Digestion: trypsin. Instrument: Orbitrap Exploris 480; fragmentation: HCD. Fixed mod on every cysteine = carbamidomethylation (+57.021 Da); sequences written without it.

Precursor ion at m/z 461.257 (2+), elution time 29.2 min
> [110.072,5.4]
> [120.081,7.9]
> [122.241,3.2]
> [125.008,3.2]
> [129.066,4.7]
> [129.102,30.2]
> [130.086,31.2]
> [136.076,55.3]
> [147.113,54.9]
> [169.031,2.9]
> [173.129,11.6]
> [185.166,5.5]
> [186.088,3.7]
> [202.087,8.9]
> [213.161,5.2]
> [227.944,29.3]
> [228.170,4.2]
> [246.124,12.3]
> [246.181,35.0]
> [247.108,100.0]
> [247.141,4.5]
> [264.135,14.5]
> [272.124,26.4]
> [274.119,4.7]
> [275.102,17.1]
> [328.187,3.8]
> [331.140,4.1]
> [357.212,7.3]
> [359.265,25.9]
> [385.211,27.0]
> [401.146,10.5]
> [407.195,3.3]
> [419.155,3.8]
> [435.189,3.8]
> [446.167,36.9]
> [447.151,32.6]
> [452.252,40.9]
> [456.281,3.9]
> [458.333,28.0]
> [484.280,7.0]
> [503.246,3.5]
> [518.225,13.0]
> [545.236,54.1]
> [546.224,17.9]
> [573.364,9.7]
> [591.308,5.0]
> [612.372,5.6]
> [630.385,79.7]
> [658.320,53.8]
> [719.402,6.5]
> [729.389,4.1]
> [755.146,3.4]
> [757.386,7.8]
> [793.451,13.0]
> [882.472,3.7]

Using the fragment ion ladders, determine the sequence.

Precursor m/z 461.257 at 2+ works out to 920.499 Da neutral mass.

y series, C-terminal end first, starting from the mass of water plus a proton (19.018):
y1 147.113: +128.095 = K
y2 246.181: +99.068 = V
y3 359.265: +113.084 = L/I
y4 458.333: +99.068 = V
y5 573.364: +115.031 = D
y6 630.385: +57.021 = G
y7 793.451: +163.066 = Y
The last y ion falls 128.06 short of MH+, which corresponds to Q

The match is QYGDVLVK (calculated mass 920.497 Da). The steps do not tell L from I, so the letters chosen there are not shown by the ladders.

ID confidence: secure, 99%
Annotated peaks:
ion	m/z
y1-H2O	129.10
y1-NH3	130.09
imm(Y)	136.08
y1	147.11
int. VL-CO	185.17
int. VL	213.16
y2-H2O	228.17
y2	246.18
a2	264.14
int. GDV	272.12
b2-H2O	274.12
b2-NH3	275.10
int. DVL	328.19
b3-H2O	331.14
y3	359.27
int. GDVL	385.21
int. YGDV	435.19
b4-H2O	446.17
b4-NH3	447.15
p-H2O 2+	452.25
y4	458.33
b5-H2O	545.24
b5-NH3	546.22
y5	573.36
y6-H2O	612.37
y6	630.39
b6-H2O	658.32
b7-H2O	757.39
y7	793.45